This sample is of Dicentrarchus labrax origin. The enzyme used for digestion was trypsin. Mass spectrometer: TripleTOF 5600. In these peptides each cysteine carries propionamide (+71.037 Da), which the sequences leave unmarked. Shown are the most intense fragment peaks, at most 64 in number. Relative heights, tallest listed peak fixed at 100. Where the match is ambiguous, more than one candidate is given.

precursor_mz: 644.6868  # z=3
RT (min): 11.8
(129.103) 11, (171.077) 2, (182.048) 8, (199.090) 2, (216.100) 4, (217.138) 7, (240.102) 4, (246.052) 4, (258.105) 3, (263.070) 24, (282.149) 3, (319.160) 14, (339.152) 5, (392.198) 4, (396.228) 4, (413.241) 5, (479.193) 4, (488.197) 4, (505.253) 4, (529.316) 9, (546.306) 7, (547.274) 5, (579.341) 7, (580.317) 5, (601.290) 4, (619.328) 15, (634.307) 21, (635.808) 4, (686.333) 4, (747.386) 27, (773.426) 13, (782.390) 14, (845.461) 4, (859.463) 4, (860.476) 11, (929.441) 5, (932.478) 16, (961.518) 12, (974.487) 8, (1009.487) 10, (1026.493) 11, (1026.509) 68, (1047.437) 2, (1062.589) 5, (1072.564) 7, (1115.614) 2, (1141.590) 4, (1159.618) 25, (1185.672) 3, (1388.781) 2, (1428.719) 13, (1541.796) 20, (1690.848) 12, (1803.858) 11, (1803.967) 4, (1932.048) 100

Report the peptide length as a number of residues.
The peptide has 18 residues.

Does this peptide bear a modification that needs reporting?
The answer is no.

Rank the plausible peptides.
KIGNMTKPTTIISVEGDK
How sure: 99%

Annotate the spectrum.
y1-H2O = 129.103, y3 = 319.160, b4-NH3 = 396.228, internal PTTI = 413.241, y5 = 547.274, y11²⁺ = 580.317, y6 = 634.307, y7 = 747.386, b7 = 773.426, y8 = 860.476, y9 = 961.518, b10 = 1072.564, y11-H2O = 1141.590, y11 = 1159.618, b11 = 1185.672, y13 = 1388.781, y16 = 1690.848, y17 = 1803.967, precursor = 1932.048

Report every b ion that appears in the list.
b7, b10 and b11.

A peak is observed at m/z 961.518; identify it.
That's y9 at m/z 961.518, in other words the last 9 residues (TIISVEGDK), charge 1+.